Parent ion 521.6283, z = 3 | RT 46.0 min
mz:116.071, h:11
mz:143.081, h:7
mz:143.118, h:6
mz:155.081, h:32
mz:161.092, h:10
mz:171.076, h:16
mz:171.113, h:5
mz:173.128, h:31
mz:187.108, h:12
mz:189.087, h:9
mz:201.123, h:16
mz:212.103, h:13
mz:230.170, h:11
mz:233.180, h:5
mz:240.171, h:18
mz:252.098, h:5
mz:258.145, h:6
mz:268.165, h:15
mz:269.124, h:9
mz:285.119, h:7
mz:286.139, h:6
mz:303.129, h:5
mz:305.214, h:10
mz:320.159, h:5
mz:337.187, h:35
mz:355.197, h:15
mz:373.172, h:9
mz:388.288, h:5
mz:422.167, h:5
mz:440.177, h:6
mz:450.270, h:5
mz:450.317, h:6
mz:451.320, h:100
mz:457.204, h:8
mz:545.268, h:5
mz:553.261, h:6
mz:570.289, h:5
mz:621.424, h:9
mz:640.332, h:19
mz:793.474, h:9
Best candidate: STNPGISIGDVAK(+304.21) [0.99]
Mods: a TMTpro tag on K13
Monoisotopic mass: 1561.8636 Da
Intensity explained: 50%
Bond coverage: 7 of 12
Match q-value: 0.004
Observed mass: 1561.863 Da
Matched peaks: 451.320: y1, 171.076: b2-H2O, 268.165: int PGI, 355.197: int PGIS, 305.214: tag ion, 161.092: a2, 793.474: y5, 621.424: y3, 269.124: int NPG, 373.172: int SIGD, 189.087: b2, 457.204: b5, 285.119: b3-H2O, 258.145: int GIS, 440.177: b5-NH3, 553.261: b6-NH3, 286.139: int IGD, 570.289: b6, 303.129: b3

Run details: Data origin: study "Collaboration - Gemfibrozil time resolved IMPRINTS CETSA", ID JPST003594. Species: Homo sapiens. Time-resolved IMPRINTS-CETSA (thermal shift proteomics) study of PC3 prostate cancer cells treated with 1 mM gemfibrozil, to find proteins whose thermal stability changes over time after treatment. DMSO control and four treatment times (30 min, 2 h, 6 h, 12 h) in three biological replicates were TMT16-multiplexed per heating temperature and fractionated before LC-MS. PC3 cells treated with gemfibrozil or DMSO, heat-challenged at several temperatures, soluble proteins digested, TMT16 labelled and pooled per temperature, fractionated offline, analysed on a Q Exactive. Experimental condition: strain: PC3; fraction: 5. Digestion was done with trypsin. The peptide ions were fragmented by HCD; the mass spectrometer was Q Exactive.